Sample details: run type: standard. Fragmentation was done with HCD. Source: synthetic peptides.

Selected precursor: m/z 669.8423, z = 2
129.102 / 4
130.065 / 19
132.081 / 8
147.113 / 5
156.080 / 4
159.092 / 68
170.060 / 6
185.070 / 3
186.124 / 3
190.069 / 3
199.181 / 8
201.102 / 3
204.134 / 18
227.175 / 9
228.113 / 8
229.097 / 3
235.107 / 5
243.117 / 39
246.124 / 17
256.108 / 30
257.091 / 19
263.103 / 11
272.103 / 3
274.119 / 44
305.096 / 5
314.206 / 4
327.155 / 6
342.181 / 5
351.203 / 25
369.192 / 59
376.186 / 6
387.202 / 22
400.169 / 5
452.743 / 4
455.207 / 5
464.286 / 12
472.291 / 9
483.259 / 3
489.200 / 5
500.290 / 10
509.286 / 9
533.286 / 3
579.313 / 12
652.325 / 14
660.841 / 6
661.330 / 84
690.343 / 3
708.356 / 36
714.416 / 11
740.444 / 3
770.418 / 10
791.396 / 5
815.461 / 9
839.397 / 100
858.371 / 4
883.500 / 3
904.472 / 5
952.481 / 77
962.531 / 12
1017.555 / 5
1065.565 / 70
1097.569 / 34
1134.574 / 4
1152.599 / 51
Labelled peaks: 129.102 [y1-H2O] | 147.113 [y1] | 159.092 [Imm-W] | 186.124 [y2-H2O] | 199.181 [int. LL-CO] | 204.134 [y2] | 227.175 [int. LL] | 246.124 [a2] | 256.108 [b2-H2O] | 274.119 [b2] | 314.206 [int. SLL] | 351.203 [y3] | 369.192 [b3-H2O] | 376.186 [int. DIF] | 387.202 [b3] | 464.286 [y4] | 472.291 [a4] | 489.200 [int. LMED] | 500.290 [b4] | 533.286 [y9^2+] | 579.313 [y5] | 660.841 [precursor-H2O^2+] | 661.330 [precursor-NH3^2+] | 690.343 [y6-H2O] | 708.356 [y6] | 839.397 [y7] | 952.481 [y8] | 1065.565 [y9] | 1152.599 [y10]
Interpretation: WSLLMEDIFGK - almost certain
Modified residues: none; Formula: C63H95N13O17S; Monoisotopic mass: 1337.6690 Da; Bonds covered: 10 of 10